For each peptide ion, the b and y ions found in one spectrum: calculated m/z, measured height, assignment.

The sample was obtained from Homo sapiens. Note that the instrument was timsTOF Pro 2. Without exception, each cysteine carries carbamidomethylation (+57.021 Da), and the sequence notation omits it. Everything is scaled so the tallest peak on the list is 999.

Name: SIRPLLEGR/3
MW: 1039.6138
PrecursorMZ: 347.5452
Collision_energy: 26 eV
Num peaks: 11
232.14 303 y2+
357.22 193 b3+
361.18 758 y3+
420.76 354 y7++
454.28 285 b4+
474.27 999 y4+
477.30 247 y8++
567.36 630 b5+
587.35 357 y5+
680.45 196 b6+
684.40 705 y6+

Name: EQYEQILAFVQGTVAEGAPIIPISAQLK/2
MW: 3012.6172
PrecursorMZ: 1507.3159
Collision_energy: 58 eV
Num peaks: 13
421.17 95 b3+
546.32 852 y5+
756.46 999 y7+
791.36 610 b6+
869.55 421 y8+
904.44 694 b7+
975.48 610 b8+
1079.68 799 y10+
1122.55 704 b9+
1207.74 421 y12+
1221.61 852 b10+
1349.67 747 b11+
1407.82 589 y14+

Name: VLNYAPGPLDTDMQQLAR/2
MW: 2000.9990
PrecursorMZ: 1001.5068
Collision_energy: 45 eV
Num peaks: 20
213.16 192 b2+
327.20 309 b3+
359.24 96 y3+
487.30 194 y4+
490.27 293 b4+
561.30 999 b5+
615.36 185 y5+
658.36 117 b6+
715.38 153 b7+
746.40 128 y6+
861.42 199 y7+
925.51 96 b9+
962.47 151 y8+
1040.54 46 b10+
1077.50 238 y9+
1141.59 114 b11+
1287.64 98 y11+
1344.66 140 y12+
1441.71 311 y13+
1512.75 46 y14+

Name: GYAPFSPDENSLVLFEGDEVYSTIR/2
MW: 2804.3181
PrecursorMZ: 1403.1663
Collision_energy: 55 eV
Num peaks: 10
389.25 762 y3+
536.25 533 b5+
623.28 533 b6+
639.35 999 y5+
738.41 533 y6+
867.46 423 y7+
964.40 821 b9+
1078.45 449 b10+
1278.56 398 b12+
1428.70 347 y12+

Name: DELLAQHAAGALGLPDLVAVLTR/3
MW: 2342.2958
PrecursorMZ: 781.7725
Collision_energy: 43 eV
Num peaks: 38
245.08 133 b2+
276.17 368 y2+
358.16 267 b3+
386.26 288 y7++
389.25 640 y3+
404.20 92 b7++
439.72 148 b8++
471.24 282 b4+
488.32 436 y4+
492.30 344 y9++
503.75 264 b10++
539.27 697 b11++
542.28 234 b5+
548.84 421 y10++
559.36 450 y5+
595.81 293 b12++
624.32 341 b13++
658.42 430 y6+
669.41 305 y13++
670.34 302 b6+
771.51 539 y7+
807.40 465 b7+
843.45 317 b17++
878.44 267 b8+
886.54 403 y8+
937.04 273 y19++
949.47 249 b9+
983.59 999 y9+
1006.50 172 b10+
1077.53 365 b11+
1096.67 261 y10+
1153.69 216 y11+
1190.62 77 b12+
1247.64 329 b13+
1266.78 184 y12+
1360.72 193 b14+
1536.91 27 y16+
1572.80 148 b16+

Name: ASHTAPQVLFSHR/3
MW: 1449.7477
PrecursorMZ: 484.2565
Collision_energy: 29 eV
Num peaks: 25
273.64 28 y4++
283.14 66 b6++
296.14 65 b3+
312.18 52 y2+
330.18 47 y5++
347.17 49 b7++
396.70 64 b8++
397.18 71 b4+
399.21 268 y3+
443.75 56 y7++
468.22 458 b5+
492.27 52 y8++
546.28 999 y4+
565.27 99 b6+
578.32 52 y10++
638.83 64 b12++
646.85 71 y11++
659.36 775 y5+
693.33 379 b7+
758.43 255 y6+
792.40 36 b8+
886.49 51 y7+
905.48 65 b9+
983.54 20 y8+
1054.58 10 y9+

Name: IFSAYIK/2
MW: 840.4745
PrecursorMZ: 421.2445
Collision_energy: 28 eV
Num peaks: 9
260.20 297 y2+
261.16 337 b2+
348.19 362 b3+
419.23 177 b4+
423.26 438 y3+
494.30 286 y4+
581.33 941 y5+
582.29 217 b5+
728.40 999 y6+

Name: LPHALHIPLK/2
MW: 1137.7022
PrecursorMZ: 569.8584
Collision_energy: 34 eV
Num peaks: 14
260.20 490 y2+
348.20 272 b3+
357.25 509 y3+
419.24 224 b4+
470.33 484 y4+
532.32 351 b5+
607.39 266 y5+
669.38 999 b6+
720.48 412 y6+
782.47 666 b7+
791.51 54 y7+
879.52 448 b8+
928.57 654 y8+
1025.63 345 y9+

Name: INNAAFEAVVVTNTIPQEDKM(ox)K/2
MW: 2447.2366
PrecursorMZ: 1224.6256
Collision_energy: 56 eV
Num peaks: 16
413.21 892 b4+
422.24 999 y3+
484.25 97 b5+
537.27 795 y4+
666.31 913 y5+
760.36 612 b7+
794.37 763 y6+
831.40 451 b8+
891.42 623 y7+
930.47 290 b9+
1004.51 537 y8+
1029.54 623 b10+
1128.60 956 b11+
1229.65 494 b12+
1320.65 838 y11+
1419.71 580 y12+

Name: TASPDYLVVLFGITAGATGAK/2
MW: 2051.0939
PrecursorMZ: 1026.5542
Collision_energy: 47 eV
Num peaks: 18
275.17 868 y3+
447.26 551 y5+
504.28 821 y6+
575.31 999 y7+
635.27 401 b6+
676.36 364 y8+
748.35 486 b7+
789.45 514 y9+
846.47 411 y10+
847.42 588 b8+
946.49 458 b9+
993.54 383 y11+
1059.57 588 b10+
1106.62 579 y12+
1205.69 401 y13+
1206.64 355 b11+
1304.76 551 y14+
1376.75 103 b13+

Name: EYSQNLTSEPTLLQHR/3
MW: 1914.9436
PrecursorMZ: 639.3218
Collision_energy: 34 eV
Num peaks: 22
312.18 308 y2+
380.15 207 b3+
384.23 676 y6++
432.76 717 y7++
440.24 232 y3+
508.20 363 b4+
540.79 182 y9++
553.32 999 y4+
591.32 358 y10++
622.25 353 b5+
647.86 373 y11++
666.40 363 y5+
704.88 479 y12++
735.33 227 b6+
767.45 504 y6+
812.43 490 y14++
836.38 303 b7+
864.51 888 y7+
993.55 313 y8+
1052.45 303 b9+
1080.58 257 y9+
1181.63 298 y10+

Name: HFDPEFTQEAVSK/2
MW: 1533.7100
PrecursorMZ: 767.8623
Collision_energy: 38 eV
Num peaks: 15
147.11 84 y1+
333.21 821 y3+
400.16 831 b3+
404.25 700 y4+
626.26 803 b5+
661.35 84 y6+
773.33 812 b6+
1002.43 532 b8+
1038.51 401 y9+
1131.47 495 b9+
1135.56 486 y10+
1202.51 570 b10+
1250.59 999 y11+
1301.58 476 b11+
1397.66 504 y12+